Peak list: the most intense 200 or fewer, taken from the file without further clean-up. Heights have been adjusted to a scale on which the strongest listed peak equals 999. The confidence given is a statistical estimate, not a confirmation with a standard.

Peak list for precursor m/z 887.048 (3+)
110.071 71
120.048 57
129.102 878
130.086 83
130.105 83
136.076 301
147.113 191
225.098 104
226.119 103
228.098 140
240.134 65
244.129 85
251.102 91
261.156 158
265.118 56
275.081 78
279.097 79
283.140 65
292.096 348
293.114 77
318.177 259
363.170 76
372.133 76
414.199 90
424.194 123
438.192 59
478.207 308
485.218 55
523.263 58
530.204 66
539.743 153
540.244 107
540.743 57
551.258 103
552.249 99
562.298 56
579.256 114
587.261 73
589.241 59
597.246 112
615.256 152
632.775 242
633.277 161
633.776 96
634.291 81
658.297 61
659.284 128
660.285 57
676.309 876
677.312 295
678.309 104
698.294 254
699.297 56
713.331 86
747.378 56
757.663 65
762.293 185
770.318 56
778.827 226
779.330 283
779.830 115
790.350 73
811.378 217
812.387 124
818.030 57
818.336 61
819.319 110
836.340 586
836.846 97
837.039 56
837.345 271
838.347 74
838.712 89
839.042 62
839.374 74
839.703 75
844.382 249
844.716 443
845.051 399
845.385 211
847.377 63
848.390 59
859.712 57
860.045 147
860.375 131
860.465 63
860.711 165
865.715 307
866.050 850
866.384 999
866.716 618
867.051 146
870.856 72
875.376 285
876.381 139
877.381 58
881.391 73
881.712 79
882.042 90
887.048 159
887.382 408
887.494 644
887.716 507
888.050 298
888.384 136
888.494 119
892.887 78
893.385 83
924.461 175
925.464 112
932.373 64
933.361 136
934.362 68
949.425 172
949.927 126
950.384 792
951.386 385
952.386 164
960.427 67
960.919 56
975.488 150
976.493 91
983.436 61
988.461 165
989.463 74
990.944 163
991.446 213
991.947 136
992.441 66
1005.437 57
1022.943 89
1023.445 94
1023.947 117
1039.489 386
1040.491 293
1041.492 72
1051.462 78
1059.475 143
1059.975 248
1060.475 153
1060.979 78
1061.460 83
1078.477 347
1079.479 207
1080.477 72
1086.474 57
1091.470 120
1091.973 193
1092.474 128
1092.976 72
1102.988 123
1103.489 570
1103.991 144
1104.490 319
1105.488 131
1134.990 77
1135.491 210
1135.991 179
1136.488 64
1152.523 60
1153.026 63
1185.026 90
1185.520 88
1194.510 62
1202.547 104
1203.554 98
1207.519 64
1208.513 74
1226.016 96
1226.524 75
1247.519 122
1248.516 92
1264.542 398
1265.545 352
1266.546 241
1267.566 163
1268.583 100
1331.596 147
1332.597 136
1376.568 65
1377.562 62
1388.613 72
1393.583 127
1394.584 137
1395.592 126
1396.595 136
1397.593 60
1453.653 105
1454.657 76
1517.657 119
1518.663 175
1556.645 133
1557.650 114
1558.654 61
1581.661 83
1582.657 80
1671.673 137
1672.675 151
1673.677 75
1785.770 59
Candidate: SGM(ox)VSHM(ox)IIDYEGEKNC(cam)PTC(cam)GNK (99%)
Modified residues: oxidation on M3, oxidation on M7, carbamidomethylation on C17 and carbamidomethylation on C20
Molecular formula: C107H171N31O40S4
Share of listed intensity explained: 75%
Measured neutral mass: 2658.122 Da
Residues the ladder does not order: S1-M3, S5-H6
Annotation: 110.071 -> imm(H), 129.102 -> y1-H2O, 130.086 -> y1-NH3, 130.105 -> y1-H2O M+1, 136.076 -> imm(Y), 147.113 -> y1, 225.098 -> internal-SH, 228.098 -> b3-CH4SO, 244.129 -> y2-NH3, 251.102 -> internal-DY-CO, 261.156 -> y2, 265.118 -> internal-YE-CO, 275.081 -> internal-NC(cam), 279.097 -> internal-DY, 292.096 -> b3, 293.114 -> internal-YE, 318.177 -> y3, 372.133 -> internal-SHM(ox), 414.199 -> b5-CH4SO, 438.192 -> b8^2+, 485.218 -> internal-SHM(ox)I, 530.204 -> internal-PTC(cam)GN, 539.743 -> y9^2+, 540.244 -> y9^2+ M+1, 540.743 -> y9^2+ M+2, 551.258 -> b6-CH4SO, 552.249 -> b10^2+, 579.256 -> y5, 587.261 -> a6, 597.246 -> b6-H2O, 615.256 -> b6, 632.775 -> y11^2+, 633.277 -> y11^2+ M+1, 633.776 -> y11^2+ M+2, 658.297 -> y6-H2O, 659.284 -> y6-NH3, 660.285 -> y6-NH3 M+1, 676.309 -> y6, 677.312 -> y6 M+1, 678.309 -> y6 M+2, 698.294 -> b12^2+, 762.293 -> b7, 770.318 -> y13-NH3^2+, 778.827 -> y13^2+, 779.330 -> y13^2+ M+1, 779.830 -> y13^2+ M+2, 811.378 -> b8-CH4SO, 812.387 -> b8-CH4SO M+1, 818.336 -> y7-H2O, 819.319 -> y7-NH3, 836.340 -> y7, 837.345 -> y7 M+1, 838.347 -> y7 M+2, 847.377 -> a8, 848.390 -> a8 M+1, 865.715 -> precursor-CH4SO^3+, 866.050 -> precursor-CH4SO^3+ M+1, 866.384 -> precursor-CH4SO^3+ M+2, 866.716 -> precursor-CH4SO^3+ M+3, 875.376 -> b8, 876.381 -> b8 M+1, 877.381 -> b8 M+2, 887.048 -> precursor^3+, 887.382 -> precursor^3+ M+1, 887.716 -> precursor^3+ M+2, 888.050 -> precursor^3+ M+3, 892.887 -> y15^2+, 893.385 -> y15^2+ M+1, 924.461 -> b9-CH4SO, 925.464 -> b9-CH4SO M+1, 932.373 -> y8-H2O, 933.361 -> y8-NH3, 934.362 -> y8-NH3 M+1, 949.425 -> y16^2+, 949.927 -> y16^2+ M+1, 950.384 -> y8, 951.386 -> y8 M+1, 952.386 -> y8 M+2, 988.461 -> b9, 989.463 -> b9 M+1, 990.944 -> y17-CH4SO^2+, 991.446 -> y17-CH4SO^2+ M+1, 991.947 -> y17-CH4SO^2+ M+2, 992.441 -> y17-CH4SO^2+ M+3, 1022.943 -> y17^2+, 1023.445 -> y17^2+ M+1, 1023.947 -> y17^2+ M+2, 1039.489 -> b10-CH4SO, 1040.491 -> b10-CH4SO M+1, 1041.492 -> b10-CH4SO M+2, 1061.460 -> y9-NH3, 1078.477 -> y9, 1079.479 -> y9 M+1, 1080.477 -> y9 M+2, 1091.470 -> b19^2+, 1091.973 -> b19^2+ M+1, 1092.474 -> b19^2+ M+2, 1092.976 -> b19^2+ M+3, 1102.988 -> y19-CH4SO^2+, 1103.489 -> b10, 1104.490 -> b10 M+1, 1105.488 -> b10 M+2, 1134.990 -> y19^2+, 1202.547 -> b11-CH4SO, 1203.554 -> b11-CH4SO M+1, 1207.519 -> y10, 1208.513 -> y10 M+1, 1247.519 -> y11-NH3, 1248.516 -> y11-NH3 M+1, 1264.542 -> y11, 1265.545 -> y11 M+1, 1266.546 -> y11 M+2, 1267.566 -> y11 M+3, 1331.596 -> b12-CH4SO, 1332.597 -> b12-CH4SO M+1, 1376.568 -> y12-NH3, 1377.562 -> y12-NH3 M+1, 1388.613 -> b13-CH4SO, 1393.583 -> y12, 1394.584 -> y12 M+1, 1395.592 -> y12 M+2, 1396.595 -> y12 M+3, 1517.657 -> b14-CH4SO, 1518.663 -> b14-CH4SO M+1, 1556.645 -> y13, 1557.650 -> y13 M+1, 1558.654 -> y13 M+2, 1581.661 -> b14, 1582.657 -> b14 M+1, 1671.673 -> y14, 1672.675 -> y14 M+1, 1673.677 -> y14 M+2

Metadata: Biological source: Borreliella burgdorferi. Conditions of this sample: run type: fraction series; strain: B31-5A4; extract: total proteome, high pH reversed-phase fractionation; fraction: fraction 13.